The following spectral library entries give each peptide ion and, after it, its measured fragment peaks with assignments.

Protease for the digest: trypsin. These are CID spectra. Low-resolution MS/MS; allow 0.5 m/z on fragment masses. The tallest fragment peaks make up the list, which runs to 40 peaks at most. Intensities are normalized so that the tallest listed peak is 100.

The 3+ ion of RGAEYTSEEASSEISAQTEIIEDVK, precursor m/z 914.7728
490.29  29 y(4)
603.40  27 y(5)
656.26  23
690.45  45 b(13)-H2O++
699.49  29 b(13)++
716.52  18 y(6)
746.99  17 b(14)-H2O++
756.06  39 b(14)++
775.35  17
781.60  19 y(14)++
790.40  21 b(15)-H2O++
826.11  32 b(16)-H2O++
946.52  33 y(8)
947.55  15 y(8) isotope
949.40  18 b(18)++
950.18  19
995.92  27
1004.73  15
1013.82  19 b(19)++
1033.54  20
1057.64  21 y(9)-NH3
1061.77  17
1070.69  71 b(20)++
1071.46  16
1074.59  21 y(9)
1094.47  18 b(10)
1118.68  17
1127.34  100 b(21)++
1128.09  29
1145.66  35 y(10)
1146.72  18 y(10) isotope
1191.91  69 b(22)++
1215.87  15
1232.68  34 y(11)
1233.64  27 y(11) isotope
1249.33  25 b(23)++
1250.28  16
1298.86  100 b(24)++
1299.70  33
1397.70  16 b(13)
Assignment confidence: 99%